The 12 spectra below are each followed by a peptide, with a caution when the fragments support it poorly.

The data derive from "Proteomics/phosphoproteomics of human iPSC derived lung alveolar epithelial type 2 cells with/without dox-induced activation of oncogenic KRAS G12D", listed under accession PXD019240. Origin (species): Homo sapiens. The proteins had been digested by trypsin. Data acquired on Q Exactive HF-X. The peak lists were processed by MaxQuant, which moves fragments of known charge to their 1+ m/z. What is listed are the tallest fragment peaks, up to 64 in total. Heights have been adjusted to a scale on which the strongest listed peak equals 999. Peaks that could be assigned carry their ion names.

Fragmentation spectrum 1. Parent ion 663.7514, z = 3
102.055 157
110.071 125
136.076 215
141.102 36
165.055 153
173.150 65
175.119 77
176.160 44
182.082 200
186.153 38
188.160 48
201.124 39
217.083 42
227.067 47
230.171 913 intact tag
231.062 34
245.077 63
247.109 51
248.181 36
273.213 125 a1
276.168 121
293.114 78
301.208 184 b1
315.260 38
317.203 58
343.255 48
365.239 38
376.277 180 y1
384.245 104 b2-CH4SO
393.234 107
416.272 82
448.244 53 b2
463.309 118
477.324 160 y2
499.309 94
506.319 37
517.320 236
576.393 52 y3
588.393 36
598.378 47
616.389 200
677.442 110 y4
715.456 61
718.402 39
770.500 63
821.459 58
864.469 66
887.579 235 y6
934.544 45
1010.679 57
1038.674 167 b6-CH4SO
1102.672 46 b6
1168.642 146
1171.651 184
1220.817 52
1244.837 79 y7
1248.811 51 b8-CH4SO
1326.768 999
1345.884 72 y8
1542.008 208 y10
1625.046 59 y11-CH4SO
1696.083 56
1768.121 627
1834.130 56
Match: [TMT6plex]-AM[Oxidation]PVTK[TMT6plex]PITVTK[TMT6plex]
ID confidence: confident, 99%
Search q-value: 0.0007

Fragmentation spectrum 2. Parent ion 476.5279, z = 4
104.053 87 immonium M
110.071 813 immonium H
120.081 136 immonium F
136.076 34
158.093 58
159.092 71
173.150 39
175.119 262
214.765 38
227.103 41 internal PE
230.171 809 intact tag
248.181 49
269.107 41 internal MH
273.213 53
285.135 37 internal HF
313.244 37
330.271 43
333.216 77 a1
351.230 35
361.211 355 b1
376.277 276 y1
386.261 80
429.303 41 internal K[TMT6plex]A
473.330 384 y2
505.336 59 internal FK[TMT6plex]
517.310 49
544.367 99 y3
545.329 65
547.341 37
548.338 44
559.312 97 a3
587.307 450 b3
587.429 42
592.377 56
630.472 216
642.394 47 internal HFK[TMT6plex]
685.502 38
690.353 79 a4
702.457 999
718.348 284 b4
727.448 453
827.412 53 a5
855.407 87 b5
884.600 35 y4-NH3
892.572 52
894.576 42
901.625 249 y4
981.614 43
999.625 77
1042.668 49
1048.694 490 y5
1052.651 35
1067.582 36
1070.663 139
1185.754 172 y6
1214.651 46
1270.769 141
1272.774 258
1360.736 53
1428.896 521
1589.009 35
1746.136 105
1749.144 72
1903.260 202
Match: [TMT6plex]-MPEMHFK[TMT6plex]APK[TMT6plex]
ID confidence: confident, 99%
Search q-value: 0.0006

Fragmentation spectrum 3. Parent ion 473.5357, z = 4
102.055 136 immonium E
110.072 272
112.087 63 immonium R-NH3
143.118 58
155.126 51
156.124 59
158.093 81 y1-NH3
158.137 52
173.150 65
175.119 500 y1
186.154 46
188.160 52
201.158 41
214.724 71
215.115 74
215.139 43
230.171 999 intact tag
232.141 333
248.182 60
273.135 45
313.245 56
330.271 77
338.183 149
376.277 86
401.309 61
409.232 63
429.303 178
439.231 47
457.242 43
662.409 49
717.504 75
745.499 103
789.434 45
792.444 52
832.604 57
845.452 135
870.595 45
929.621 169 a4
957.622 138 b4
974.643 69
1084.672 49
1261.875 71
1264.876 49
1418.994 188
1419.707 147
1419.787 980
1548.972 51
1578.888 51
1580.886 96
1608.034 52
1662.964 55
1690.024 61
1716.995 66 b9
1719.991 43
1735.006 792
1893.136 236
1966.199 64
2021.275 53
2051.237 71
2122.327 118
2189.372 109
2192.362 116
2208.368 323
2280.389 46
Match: [TMT6plex]-LQK[TMT6plex]EGSEK[TMT6plex]ER
ID confidence: tentative, 55%

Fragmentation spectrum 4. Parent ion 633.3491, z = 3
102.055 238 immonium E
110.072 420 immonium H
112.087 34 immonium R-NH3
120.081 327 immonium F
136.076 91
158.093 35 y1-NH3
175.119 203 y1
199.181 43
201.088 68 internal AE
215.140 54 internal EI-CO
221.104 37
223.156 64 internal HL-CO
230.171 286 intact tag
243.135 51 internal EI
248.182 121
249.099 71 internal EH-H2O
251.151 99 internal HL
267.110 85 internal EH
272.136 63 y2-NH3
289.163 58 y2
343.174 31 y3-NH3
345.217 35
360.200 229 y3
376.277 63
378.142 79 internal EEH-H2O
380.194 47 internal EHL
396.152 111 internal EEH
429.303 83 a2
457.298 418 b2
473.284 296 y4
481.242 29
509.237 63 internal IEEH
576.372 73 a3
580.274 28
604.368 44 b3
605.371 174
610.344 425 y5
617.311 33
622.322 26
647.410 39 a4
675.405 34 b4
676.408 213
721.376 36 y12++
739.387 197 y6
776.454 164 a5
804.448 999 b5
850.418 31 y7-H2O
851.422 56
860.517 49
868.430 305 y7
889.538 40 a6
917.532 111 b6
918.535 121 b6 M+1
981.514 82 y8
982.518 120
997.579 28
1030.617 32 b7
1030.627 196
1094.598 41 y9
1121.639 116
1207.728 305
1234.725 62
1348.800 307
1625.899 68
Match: [TMT6plex]-NLFAEIIEEHLANR
ID confidence: confident, 99%
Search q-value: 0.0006

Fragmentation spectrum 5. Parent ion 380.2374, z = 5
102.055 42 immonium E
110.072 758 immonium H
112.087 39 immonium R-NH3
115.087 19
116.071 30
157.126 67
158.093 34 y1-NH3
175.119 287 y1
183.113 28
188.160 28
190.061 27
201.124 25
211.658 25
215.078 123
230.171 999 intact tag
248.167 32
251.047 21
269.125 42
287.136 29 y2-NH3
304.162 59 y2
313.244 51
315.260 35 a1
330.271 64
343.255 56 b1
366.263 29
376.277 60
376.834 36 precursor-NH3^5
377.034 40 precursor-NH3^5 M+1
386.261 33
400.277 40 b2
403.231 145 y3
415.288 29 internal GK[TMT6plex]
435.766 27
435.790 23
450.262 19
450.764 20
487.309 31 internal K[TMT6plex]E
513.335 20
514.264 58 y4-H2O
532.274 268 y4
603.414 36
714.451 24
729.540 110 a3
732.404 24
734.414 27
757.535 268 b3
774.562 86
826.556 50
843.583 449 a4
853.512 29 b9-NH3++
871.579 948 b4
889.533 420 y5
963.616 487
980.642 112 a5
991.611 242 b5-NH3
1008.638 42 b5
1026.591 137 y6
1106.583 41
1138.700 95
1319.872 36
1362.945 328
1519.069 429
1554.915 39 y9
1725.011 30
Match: [TMT6plex]-IGK[TMT6plex]NHK[TMT6plex]EVER
ID confidence: confident, 99%
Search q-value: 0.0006

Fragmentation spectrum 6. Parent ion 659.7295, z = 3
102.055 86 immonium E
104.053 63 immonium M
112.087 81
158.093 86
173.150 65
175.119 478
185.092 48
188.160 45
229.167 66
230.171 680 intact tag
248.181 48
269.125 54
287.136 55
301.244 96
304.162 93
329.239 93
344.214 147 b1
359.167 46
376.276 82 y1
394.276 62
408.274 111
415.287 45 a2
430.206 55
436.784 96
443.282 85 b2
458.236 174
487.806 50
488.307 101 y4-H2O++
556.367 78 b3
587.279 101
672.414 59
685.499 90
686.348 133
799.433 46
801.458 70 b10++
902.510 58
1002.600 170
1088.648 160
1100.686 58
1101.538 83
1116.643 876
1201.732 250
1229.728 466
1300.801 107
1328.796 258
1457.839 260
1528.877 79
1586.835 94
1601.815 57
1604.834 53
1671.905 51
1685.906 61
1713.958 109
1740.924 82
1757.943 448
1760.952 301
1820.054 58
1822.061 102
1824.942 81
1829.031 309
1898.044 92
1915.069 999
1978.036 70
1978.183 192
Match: [TMT6plex]-NVLLNNSEK[TMT6plex]MK[TMT6plex]
ID confidence: fairly confident, 90%
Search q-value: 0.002

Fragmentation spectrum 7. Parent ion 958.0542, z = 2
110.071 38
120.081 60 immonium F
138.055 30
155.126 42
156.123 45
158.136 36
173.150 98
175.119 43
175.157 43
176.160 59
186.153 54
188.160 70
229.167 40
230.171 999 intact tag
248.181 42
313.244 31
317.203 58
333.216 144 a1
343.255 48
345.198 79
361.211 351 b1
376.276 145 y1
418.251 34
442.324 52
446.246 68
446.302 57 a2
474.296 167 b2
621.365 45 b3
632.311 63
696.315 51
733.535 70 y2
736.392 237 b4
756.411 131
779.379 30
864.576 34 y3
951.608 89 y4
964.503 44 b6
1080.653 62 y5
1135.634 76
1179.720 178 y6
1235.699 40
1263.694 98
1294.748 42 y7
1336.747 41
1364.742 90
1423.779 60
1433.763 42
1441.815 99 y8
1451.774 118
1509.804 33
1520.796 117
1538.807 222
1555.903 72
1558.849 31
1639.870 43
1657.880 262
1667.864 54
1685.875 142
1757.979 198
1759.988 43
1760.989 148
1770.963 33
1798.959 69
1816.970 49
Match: [TMT6plex]-MIFDVESMK[TMT6plex]K[TMT6plex]
ID confidence: confident, 99%
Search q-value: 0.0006

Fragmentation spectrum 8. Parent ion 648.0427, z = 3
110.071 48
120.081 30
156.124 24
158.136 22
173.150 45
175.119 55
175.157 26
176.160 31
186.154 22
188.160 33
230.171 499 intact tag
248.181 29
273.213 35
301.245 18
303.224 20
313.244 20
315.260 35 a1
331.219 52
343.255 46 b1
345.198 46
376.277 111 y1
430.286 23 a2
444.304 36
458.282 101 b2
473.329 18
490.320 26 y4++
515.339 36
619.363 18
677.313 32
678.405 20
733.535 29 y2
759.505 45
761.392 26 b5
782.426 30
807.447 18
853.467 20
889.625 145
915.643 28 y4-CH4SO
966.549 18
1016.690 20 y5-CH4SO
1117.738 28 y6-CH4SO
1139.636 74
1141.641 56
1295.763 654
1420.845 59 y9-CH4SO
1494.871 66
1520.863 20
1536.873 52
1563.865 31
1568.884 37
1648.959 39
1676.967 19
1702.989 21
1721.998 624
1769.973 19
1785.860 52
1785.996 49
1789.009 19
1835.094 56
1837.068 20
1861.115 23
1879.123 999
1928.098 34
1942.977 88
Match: [TMT6plex]-LDSSETTM[Oxidation]VK[TMT6plex]K[TMT6plex]
ID confidence: fairly confident, 90%
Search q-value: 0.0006

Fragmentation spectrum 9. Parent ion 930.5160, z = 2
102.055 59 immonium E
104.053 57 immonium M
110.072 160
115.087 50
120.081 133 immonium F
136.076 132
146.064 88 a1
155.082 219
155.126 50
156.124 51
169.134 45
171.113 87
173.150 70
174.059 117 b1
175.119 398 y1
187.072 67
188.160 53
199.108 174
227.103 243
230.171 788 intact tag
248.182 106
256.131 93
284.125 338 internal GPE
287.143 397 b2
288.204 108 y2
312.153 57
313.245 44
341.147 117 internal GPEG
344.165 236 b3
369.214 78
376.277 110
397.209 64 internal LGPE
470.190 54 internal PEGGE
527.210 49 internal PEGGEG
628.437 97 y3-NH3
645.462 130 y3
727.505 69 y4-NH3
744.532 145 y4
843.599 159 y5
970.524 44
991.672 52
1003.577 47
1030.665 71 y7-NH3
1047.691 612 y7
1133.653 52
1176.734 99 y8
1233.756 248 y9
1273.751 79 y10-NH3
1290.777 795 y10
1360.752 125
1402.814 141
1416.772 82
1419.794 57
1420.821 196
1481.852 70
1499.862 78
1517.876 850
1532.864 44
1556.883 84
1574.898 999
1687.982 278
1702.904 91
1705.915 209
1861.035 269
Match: [Acetyl]-MLGPEGGEGFVVK[TMT6plex]LR
ID confidence: confident, 99%
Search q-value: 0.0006

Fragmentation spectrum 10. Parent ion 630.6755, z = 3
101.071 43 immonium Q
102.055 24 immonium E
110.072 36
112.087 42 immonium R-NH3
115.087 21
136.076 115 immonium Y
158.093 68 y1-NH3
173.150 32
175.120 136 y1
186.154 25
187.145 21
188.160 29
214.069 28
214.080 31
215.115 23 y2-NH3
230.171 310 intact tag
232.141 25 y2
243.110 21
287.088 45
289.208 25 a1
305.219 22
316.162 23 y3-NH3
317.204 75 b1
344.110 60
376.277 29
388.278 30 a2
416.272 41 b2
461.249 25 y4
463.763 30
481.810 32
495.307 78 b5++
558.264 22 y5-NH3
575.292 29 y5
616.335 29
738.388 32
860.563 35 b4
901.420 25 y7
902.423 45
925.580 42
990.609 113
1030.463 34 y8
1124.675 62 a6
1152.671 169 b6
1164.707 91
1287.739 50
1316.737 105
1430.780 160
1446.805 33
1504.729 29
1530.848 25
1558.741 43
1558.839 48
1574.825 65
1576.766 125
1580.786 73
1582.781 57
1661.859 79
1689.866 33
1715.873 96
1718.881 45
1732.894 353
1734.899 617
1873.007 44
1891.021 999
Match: [TMT6plex]-SVSK[TMT6plex]EYYNQTGR
ID confidence: confident, 99%
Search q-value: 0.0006

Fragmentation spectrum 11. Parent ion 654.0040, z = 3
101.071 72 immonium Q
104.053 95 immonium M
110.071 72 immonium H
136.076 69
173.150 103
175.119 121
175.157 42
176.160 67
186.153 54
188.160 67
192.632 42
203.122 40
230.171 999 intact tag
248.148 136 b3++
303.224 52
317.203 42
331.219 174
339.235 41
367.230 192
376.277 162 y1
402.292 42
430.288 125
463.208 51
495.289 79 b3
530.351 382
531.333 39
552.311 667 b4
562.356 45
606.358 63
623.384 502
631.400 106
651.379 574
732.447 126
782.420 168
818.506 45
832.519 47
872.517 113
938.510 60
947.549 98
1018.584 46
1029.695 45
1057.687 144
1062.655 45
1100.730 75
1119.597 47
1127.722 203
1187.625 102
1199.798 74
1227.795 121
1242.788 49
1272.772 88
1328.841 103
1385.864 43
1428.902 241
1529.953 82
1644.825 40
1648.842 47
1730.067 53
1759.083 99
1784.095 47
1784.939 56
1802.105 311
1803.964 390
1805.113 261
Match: [TMT6plex]-GHAGGPHSNQHQM[Oxidation]K[TMT6plex]
ID confidence: fairly confident, 90%
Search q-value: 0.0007

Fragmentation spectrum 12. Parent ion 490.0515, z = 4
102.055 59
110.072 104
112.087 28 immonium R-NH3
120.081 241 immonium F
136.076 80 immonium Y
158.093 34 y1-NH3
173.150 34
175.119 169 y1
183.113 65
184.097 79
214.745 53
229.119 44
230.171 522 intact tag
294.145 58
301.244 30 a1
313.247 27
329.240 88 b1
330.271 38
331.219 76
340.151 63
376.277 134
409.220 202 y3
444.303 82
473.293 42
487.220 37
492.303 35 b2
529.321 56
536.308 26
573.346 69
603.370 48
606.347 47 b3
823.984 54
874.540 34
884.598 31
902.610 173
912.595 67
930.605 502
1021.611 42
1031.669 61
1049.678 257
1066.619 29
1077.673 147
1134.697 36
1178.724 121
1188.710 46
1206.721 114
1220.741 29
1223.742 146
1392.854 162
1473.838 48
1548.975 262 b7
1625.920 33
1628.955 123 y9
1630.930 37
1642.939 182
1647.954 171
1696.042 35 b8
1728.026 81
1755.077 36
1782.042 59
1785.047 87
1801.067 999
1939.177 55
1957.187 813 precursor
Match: [TMT6plex]-VYNLK[TMT6plex]K[TMT6plex]DFSR
ID confidence: confident, 99%
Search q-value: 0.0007